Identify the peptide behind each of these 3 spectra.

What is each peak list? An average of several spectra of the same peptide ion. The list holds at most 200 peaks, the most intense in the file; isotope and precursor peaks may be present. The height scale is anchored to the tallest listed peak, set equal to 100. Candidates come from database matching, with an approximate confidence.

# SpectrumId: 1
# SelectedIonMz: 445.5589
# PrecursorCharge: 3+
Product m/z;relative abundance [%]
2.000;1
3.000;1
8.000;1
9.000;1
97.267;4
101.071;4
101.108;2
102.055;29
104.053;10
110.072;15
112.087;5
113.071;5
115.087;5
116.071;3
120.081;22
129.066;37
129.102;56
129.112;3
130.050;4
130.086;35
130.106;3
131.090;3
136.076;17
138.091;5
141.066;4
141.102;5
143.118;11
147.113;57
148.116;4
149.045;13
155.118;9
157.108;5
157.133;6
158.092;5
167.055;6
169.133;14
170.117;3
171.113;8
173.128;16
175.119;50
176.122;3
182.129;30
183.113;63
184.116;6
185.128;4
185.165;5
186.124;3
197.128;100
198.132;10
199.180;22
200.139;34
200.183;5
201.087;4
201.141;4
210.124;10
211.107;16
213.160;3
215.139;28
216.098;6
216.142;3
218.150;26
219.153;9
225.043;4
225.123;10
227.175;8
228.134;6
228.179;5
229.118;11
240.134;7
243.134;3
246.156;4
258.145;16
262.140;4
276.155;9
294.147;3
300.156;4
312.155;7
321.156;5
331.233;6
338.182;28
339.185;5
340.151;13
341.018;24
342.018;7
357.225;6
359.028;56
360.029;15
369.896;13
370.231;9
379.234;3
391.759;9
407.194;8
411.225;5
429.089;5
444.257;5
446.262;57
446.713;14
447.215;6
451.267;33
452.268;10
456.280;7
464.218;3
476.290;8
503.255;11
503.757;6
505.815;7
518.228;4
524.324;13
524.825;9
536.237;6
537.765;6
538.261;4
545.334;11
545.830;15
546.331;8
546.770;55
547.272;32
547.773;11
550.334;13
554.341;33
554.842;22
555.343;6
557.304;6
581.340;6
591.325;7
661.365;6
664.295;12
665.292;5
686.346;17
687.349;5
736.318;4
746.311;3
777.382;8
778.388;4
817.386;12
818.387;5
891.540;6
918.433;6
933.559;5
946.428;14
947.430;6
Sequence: EISLRAEEMEK - 0.99
Intensity explained: 25%
Bond coverage: 7 of 10
Annotation:
y1 147.113
y2 276.155
y3 407.194
y4 536.237
y6 736.318
y8++ 503.255
y9++ 546.770
b2 243.134
y1-H2O 129.102
y1-NH3 130.086
y2-H2O 258.145
y4-H2O 518.228
y9-H2O++ 537.765
b2-H2O 225.123
b3-H2O 312.155
b5-H2O 581.340
a1 102.055
a2 215.139
int(SLR) 357.225
imm(K) 101.108
imm(M) 104.053
imm(R-NH3) 112.087
imm(R) 129.112
y1-NH3 M+1 131.090
y1 M+1 148.116
a2 M+1 216.142
y8++ M+1 503.757
y9-H2O++ M+1 538.261
y9++ M+1 547.272
y9++ M+2 547.773

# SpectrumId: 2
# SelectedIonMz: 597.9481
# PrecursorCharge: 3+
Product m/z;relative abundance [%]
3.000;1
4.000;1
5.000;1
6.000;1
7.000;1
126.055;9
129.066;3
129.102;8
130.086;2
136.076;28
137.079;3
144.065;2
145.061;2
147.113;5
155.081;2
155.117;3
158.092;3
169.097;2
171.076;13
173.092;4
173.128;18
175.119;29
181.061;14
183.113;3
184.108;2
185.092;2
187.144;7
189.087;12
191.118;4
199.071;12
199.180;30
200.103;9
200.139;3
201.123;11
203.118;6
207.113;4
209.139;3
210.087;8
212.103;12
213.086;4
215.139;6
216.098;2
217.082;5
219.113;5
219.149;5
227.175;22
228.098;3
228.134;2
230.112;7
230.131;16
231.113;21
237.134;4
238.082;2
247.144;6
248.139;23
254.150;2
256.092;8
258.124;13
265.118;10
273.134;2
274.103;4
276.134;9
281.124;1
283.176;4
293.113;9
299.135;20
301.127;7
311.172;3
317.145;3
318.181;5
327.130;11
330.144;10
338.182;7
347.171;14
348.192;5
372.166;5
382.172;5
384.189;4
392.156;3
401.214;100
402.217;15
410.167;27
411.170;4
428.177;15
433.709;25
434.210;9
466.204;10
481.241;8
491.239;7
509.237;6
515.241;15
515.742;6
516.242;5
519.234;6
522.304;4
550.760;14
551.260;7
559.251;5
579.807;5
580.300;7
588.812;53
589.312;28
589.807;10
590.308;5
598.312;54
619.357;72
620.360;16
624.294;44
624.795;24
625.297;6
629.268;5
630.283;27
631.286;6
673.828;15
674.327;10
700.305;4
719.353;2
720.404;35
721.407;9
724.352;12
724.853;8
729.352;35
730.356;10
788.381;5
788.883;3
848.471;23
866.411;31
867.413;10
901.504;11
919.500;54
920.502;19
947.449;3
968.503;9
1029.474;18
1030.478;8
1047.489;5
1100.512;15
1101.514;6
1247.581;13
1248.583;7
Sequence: ESGATVFAYHVNDPER - 0.99
Intensity explained: 44%
Bond coverage: 12 of 15
Annotation:
y1 175.119
y3 401.214
y5 630.283
y6 729.352
y7 866.411
y7++ 433.709
y8 1029.474
y8++ 515.241
y9 1100.512
y9++ 550.760
y10 1247.581
y10++ 624.294
y11++ 673.828
y12++ 724.352
y14++ 788.381
b2 217.082
b3 274.103
y1-NH3 158.092
y3-NH3 384.189
b2-H2O 199.071
b3-H2O 256.092
b4-H2O 327.130
b5-H2O 428.177
a2 189.087
int(GAT-H2O) 212.103
int(SGA) 216.098
int(GAT) 230.112
int(SGAT) 317.145
int(VFA) 318.181
int(TVF) 348.192
int(AYH) 372.166
int(FAY) 382.172
int(HVND) 466.204
int(VFAY) 481.241
int(FAYH) 519.234
imm(Y) 136.076
imm(Y) M+1 137.079
y3 M+1 402.217
y7++ M+1 434.210
y8++ M+1 515.742
y8++ M+2 516.242
y9++ M+1 551.260
y10++ M+1 624.795
y10++ M+2 625.297
y5 M+1 631.286
y11++ M+1 674.327
y12++ M+1 724.853
y6 M+1 730.356
y14++ M+1 788.883
y7 M+1 867.413
y8 M+1 1030.478
y9 M+1 1101.514
y10 M+1 1248.583

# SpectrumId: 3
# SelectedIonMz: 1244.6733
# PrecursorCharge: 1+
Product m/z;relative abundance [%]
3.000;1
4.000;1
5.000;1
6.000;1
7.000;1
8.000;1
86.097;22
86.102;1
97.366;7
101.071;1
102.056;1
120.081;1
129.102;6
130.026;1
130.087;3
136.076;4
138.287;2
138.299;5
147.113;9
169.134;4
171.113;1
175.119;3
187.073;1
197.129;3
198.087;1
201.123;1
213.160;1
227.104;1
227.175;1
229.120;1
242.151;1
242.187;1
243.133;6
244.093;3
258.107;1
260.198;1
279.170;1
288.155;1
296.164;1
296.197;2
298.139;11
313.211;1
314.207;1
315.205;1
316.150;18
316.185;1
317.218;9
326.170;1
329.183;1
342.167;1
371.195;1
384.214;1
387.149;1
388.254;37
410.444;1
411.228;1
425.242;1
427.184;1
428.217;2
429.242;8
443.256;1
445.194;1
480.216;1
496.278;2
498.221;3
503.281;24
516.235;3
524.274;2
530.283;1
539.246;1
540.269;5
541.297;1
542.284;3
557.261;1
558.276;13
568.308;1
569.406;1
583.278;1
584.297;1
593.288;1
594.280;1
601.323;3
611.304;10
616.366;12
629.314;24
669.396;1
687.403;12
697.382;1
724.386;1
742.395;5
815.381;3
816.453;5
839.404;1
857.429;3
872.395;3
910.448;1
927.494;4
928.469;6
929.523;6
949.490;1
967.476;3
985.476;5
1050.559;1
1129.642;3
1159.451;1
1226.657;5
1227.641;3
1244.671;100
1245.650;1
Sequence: DSILEAIDAGIK - 0.99
Intensity explained: 76%
Bond coverage: 10 of 11
Annotation:
y1 147.113
y2 260.198
y3 317.218
y4 388.254
y5 503.281
y6 616.366
y7 687.403
y8 816.453
y9 929.523
y11 1129.642
b3 316.150
b5 558.276
b6 629.314
b7 742.395
b8 857.429
b9 928.469
b10 985.476
y1-H2O 129.102
y2-H2O 242.187
y7-H2O 669.396
b6-H2O 611.304
b7-H2O 724.386
b8-H2O 839.404
b9-H2O 910.448
b10-H2O 967.476
a3 288.155
a5 530.283
a6 601.323
parent-H2O 1226.657
parent-NH3 1227.641
parent 1244.671
int(GI) 171.113
int(DA) 187.073
int(SI) 201.123
int(IL) 227.175
int(ID) 229.120
int(AGI) 242.151
int(LE) 243.133
int(DAG) 244.093
int(SIL-H2O) 296.197
int(SIL) 314.207
int(AIDA) 371.195
int(SILE) 443.256
imm(L/I) 86.097
imm(E) 102.056

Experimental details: Organism of origin: Escherichia coli. Peptides were fragmented with HCD.